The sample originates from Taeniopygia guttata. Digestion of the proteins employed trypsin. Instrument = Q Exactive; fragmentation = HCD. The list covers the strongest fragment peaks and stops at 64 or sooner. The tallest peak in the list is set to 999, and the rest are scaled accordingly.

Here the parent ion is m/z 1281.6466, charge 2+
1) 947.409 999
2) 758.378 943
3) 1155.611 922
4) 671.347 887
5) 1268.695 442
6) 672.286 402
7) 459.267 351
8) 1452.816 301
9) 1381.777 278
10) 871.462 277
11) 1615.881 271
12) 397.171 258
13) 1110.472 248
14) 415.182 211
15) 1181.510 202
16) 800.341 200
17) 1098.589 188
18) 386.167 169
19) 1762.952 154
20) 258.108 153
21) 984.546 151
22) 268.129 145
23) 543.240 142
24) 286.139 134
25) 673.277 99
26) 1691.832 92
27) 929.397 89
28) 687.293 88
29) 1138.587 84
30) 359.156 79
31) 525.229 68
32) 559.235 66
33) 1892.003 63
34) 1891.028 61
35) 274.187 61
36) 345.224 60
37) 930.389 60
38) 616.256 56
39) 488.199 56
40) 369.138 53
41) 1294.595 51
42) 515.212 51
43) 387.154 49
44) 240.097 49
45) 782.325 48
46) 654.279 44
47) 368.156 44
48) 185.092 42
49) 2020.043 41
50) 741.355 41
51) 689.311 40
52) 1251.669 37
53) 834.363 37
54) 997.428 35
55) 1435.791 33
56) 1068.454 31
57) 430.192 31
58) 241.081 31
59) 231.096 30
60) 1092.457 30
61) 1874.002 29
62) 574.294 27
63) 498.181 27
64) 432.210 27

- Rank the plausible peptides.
  * [+42.0106]-AATEQEQFYALLGNLLSPDNAVR: 99%

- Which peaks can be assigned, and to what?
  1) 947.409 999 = b8
2) 758.378 943 = y7
3) 1155.611 922 = y11
4) 671.347 887 = y6
5) 1268.695 442 = y12
6) 672.286 402 = b6
7) 459.267 351 = y4
8) 1452.816 301 = y14
9) 1381.777 278 = y13
10) 871.462 277 = y8
11) 1615.881 271 = y15
12) 397.171 258 = b4-H2O
13) 1110.472 248 = b9
14) 415.182 211 = b4
15) 1181.510 202 = b10
16) 800.341 200 = b7
17) 1098.589 188 = y10
18) 386.167 169 = QEQ internal
19) 1762.952 154 = y16
20) 258.108 153 = EQ internal
21) 984.546 151 = y9
22) 268.129 145 = b3-H2O
23) 543.240 142 = b5
24) 286.139 134 = b3
25) 673.277 99 = unknown
26) 1691.832 92 = b15
27) 929.397 89 = b8-H2O
28) 687.293 88 = unknown
29) 1138.587 84 = y11-NH3
30) 359.156 79 = TEQ internal
31) 525.229 68 = b5-H2O
32) 559.235 66 = unknown
33) 1892.003 63 = unknown
34) 1891.028 61 = unknown
35) 274.187 61 = y2
36) 345.224 60 = y3
37) 930.389 60 = b8-NH3
38) 616.256 56 = unknown
39) 488.199 56 = TEQE internal
40) 369.138 53 = EQE-H2O internal
41) 1294.595 51 = b11
42) 515.212 51 = EQEQ internal
43) 387.154 49 = EQE internal
44) 240.097 49 = EQ-H2O internal
45) 782.325 48 = b7-H2O
46) 654.279 44 = b6-H2O
47) 368.156 44 = QEQ-H2O internal
48) 185.092 42 = b2
49) 2020.043 41 = y18
50) 741.355 41 = y7-NH3
51) 689.311 40 = unknown
52) 1251.669 37 = y12-NH3
53) 834.363 37 = unknown
54) 997.428 35 = unknown
55) 1435.791 33 = y14-NH3
56) 1068.454 31 = unknown
57) 430.192 31 = ATEQ internal
58) 241.081 31 = unknown
59) 231.096 30 = TE internal
60) 1092.457 30 = b9-H2O
61) 1874.002 29 = unknown
62) 574.294 27 = y5
63) 498.181 27 = unknown
64) 432.210 27 = unknown